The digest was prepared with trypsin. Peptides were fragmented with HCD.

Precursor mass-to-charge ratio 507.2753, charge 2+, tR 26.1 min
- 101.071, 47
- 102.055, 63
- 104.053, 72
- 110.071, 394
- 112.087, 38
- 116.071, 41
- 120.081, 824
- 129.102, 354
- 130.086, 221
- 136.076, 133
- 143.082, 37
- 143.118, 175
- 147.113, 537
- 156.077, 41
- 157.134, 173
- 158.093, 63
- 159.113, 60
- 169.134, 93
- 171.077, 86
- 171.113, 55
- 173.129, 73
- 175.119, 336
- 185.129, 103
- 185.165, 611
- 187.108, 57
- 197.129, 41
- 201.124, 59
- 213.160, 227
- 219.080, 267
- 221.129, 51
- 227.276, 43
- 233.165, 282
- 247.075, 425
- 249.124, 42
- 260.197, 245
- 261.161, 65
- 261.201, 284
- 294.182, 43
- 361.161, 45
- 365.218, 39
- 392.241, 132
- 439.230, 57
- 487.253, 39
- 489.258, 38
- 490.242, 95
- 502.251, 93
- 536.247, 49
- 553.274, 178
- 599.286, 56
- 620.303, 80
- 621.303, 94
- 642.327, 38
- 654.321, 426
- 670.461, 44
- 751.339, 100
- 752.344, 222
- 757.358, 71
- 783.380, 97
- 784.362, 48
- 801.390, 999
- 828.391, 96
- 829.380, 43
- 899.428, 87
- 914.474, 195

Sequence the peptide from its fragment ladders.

The precursor appears at m/z 507.2753 with charge 2+; its neutral mass is 1012.536 Da.

Take water plus a proton (19.018) as the start and read the y series from the C-terminus:
y1 175.119: +156.101 = R
y3 439.230: +264.111 = a gap that could be T + Y
y4 553.274: +114.044 = N
y5 654.321: +101.047 = T
y6 801.390: +147.069 = F
y7 914.474: +113.084 = L/I
How far from the last y ion to MH+? 99.07 = V

What the steps support is VLFTN[264.111 Da]R; they leave the rest open. L is written for L/I.

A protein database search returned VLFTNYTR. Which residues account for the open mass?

264.111 = YT (calculated 264.111)
Total: 1012.534 Da calculated, 1012.536 Da from the precursor.

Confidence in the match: 99%
Fragment annotation: 175.119 -> y1, 439.230 -> y3, 553.274 -> y4, 654.321 -> y5, 801.390 -> y6, 914.474 -> y7, 213.160 -> b2, 158.093 -> y1-NH3, 536.247 -> y4-NH3, 783.380 -> y6-H2O, 784.362 -> y6-NH3, 185.165 -> a2, 221.129 -> FT-CO internal, 233.165 -> LF-CO internal, 249.124 -> FT internal, 261.161 -> LF internal, 112.087 -> immonium R-NH3, 120.081 -> immonium F, 136.076 -> immonium Y